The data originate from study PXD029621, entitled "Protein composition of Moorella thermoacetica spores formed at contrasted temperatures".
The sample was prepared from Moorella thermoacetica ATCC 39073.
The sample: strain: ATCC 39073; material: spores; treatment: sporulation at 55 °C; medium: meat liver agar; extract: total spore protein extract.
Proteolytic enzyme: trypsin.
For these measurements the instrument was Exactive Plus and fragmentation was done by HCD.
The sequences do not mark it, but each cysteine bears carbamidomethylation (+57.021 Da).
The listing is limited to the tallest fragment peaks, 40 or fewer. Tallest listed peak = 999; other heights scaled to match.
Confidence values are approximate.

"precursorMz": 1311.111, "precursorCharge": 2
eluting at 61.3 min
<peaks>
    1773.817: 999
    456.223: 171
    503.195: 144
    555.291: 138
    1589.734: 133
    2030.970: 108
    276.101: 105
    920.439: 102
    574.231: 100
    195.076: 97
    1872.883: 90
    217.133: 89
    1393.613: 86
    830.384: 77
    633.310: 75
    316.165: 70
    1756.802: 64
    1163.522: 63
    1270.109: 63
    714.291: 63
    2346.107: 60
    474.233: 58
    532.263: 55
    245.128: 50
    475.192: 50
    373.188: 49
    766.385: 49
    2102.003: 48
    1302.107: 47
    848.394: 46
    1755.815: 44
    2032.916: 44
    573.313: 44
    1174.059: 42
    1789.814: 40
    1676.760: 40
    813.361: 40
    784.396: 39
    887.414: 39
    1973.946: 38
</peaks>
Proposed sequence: QM(+15.99)PFAGTVPSPVTENEGMVTGNWR (99%)
Formula: C113H173N31O37S2; Calculated monoisotopic mass: 2620.2050 Da; Bonds covered: 13 of 23; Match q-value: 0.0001; Neutral mass: 2620.207 Da; Order not fixed by the main ion series: Q1-M2, P3-F4, P11-V12, T13-E14, N15-E16, G17-V19, G21-R24
Identified fragments:
1773.82 y16
456.22 b4-64
503.20 b4-17
1589.73 y14
2030.97 y19
276.10 b2
920.44 y8
574.23 b5-17
1872.88 y17
217.13 int(PF-28)
1393.61 y12
830.38 b8-18
633.31 y5
316.17 int(PFA)
1756.80 y16-17
1163.52 y10
2346.11 y22
474.23 int(PFAGT)
532.26 y4
245.13 int(PF)
373.19 int(PFAG)
2102.00 y20
1302.11 precursor-18^2
848.39 b8
1755.82 y16-18
1676.76 y15
784.40 b8-64
887.41 y16^2
1973.95 y18